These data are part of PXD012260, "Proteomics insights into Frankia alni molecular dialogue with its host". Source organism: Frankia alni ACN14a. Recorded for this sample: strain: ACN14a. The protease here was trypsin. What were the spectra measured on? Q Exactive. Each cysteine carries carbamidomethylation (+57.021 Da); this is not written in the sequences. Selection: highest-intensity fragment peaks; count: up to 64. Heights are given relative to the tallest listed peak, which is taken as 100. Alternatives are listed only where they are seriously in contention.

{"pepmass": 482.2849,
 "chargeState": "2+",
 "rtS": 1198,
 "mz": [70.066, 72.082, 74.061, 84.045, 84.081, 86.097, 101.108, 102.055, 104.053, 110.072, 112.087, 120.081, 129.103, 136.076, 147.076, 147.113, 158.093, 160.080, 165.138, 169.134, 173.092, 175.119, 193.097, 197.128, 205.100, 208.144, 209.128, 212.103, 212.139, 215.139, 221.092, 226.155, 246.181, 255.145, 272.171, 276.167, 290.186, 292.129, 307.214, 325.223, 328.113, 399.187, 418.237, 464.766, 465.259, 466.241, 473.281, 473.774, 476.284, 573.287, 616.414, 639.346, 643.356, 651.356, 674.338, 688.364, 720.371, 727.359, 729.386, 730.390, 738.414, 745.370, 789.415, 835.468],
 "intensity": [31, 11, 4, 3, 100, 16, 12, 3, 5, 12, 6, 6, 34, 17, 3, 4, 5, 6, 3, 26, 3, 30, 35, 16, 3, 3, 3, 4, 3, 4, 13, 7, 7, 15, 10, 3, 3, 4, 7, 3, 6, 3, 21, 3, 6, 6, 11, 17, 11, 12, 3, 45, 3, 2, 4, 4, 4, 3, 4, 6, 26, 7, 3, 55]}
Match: KPVYSLTR - 0.99
PTMs: none; Chemical formula: C44H74N12O12; Precursor error: +0.3 ppm; Matched intensity: 66%; Backbone bonds with an ion: 6 of 7; Taxon: Frankia alni; Neutral mass: 962.555 Da; Order taken from the database: S5-L6
Ion assignments: {"imm P": 70.066, "imm V": 72.082, "imm T": 74.061, "imm K-NH3": 84.081, "imm L/I": 86.097, "a1": 101.108, "imm R-NH3": 112.087, "imm Y": 136.076, "y1-NH3": 158.093, "PV-CO internal": 169.134, "y1": 175.119, "PV internal": 197.128, "b2-H2O": 208.144, "b2-NH3": 209.128, "LT internal": 215.139, "b2": 226.155, "y2": 276.167, "b3-H2O": 307.214, "b3": 325.223, "y7 2+": 418.237, "prec-H2O 2+": 473.281, "prec-NH3 2+": 473.774, "y4": 476.284, "y5": 639.346, "y6": 738.414, "y7": 835.468}
Apparently also in the isolation window: GYATPDDVK, 2+, precursor 483.23. Ions: y1 147.113, b2 221.092, y2 246.181, b3 292.129, y5 573.287, y6 674.338, y7 745.370